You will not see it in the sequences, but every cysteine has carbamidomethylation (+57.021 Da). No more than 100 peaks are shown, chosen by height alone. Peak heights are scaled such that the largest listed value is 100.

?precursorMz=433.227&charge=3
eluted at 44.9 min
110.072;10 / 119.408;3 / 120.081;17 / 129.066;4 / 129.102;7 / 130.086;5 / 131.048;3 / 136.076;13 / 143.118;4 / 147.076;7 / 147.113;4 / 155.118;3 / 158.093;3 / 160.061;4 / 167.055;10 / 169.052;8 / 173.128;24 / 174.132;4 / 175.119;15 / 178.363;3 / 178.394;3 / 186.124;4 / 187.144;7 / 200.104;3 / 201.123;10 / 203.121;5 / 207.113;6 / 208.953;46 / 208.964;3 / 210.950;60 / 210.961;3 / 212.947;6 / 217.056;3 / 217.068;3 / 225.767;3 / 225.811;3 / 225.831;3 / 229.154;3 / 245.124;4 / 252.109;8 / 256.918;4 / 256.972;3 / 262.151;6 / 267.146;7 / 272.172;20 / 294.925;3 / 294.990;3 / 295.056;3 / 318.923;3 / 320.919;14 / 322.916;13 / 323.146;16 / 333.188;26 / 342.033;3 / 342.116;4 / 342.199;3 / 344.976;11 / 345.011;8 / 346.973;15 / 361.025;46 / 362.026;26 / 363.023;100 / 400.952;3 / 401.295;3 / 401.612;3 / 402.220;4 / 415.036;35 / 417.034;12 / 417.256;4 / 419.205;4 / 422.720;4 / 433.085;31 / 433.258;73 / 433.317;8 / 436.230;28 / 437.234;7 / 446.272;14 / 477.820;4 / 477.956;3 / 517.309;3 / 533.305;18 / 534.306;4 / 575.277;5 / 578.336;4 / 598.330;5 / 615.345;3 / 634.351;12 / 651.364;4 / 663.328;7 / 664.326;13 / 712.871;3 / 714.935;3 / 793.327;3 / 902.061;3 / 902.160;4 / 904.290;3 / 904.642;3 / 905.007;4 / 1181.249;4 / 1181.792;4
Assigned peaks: 110.072 immonium H, 158.093 y1-NH3, 175.119 y1, 245.124 y2-NH3, 252.109 b2, 262.151 y2, 267.146 b5²⁺, 323.146 b3, 333.188 y3, 419.205 b4-NH3, 422.720 y8-H2O²⁺, 436.230 b4, 437.234 b4 M+1, 446.272 y4, 533.305 y5, 534.306 y5 M+1, 634.351 y6, 664.326 b6
Peptide candidates:
1. NHALPMTSLASR (firm, 99%)
Mods: none; Monoisotopic mass: 1296.6609 Da; Bonds covered: 10 of 11; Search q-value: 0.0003; Protein match: F1-ATP synthase assembly protein (A0A0F7SQV3); Residues: 153-164; Protein's organism: Phaffia rhodozyma; Neutral mass: 1296.659 Da; Residues the ladder does not order: N1-H2

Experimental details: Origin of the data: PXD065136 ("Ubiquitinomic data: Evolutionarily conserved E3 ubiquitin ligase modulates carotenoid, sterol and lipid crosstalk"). The biological material was derived from Phaffia rhodozyma. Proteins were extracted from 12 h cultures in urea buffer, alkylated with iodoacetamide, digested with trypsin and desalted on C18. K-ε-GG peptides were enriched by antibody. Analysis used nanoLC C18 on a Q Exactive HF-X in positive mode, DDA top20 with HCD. The sample: strain: CBS 6938; material: cells; time: 12 h culture; extract: K-ε-GG ubiquitin remnant peptide enrichment. Digestion protease: trypsin. Recorded with HCD fragmentation (instrument: Q Exactive HF-X).